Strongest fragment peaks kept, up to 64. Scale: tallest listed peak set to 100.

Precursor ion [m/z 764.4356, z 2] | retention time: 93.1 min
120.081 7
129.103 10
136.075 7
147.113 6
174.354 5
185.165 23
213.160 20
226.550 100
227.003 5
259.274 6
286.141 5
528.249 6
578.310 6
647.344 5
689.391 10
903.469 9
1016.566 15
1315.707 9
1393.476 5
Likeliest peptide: LVADIIDVTEQLAK (90%)
PTMs: none | Molecular formula: C68H118N16O23 | Calculated mass: 1526.8556 Da | Share of listed intensity explained: 41% | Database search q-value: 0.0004 | Observed mass: 1526.857 Da
Labelled peaks: y1 (147.113), y6 (689.391), y8 (903.469), y9 (1016.566), y12 (1315.707), b2 (213.160), y1-H2O (129.103), a2 (185.165), VAD internal (286.141)

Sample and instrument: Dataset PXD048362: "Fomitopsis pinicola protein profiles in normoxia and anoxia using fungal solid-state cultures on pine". The biological material was derived from Fomitopsis pinicola. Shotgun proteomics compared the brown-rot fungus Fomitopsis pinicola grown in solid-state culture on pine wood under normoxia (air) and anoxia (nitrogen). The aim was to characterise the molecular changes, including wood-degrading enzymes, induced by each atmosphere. Proteins were proteolysed with trypsin. The instrument in this experiment was Orbitrap Exploris 480.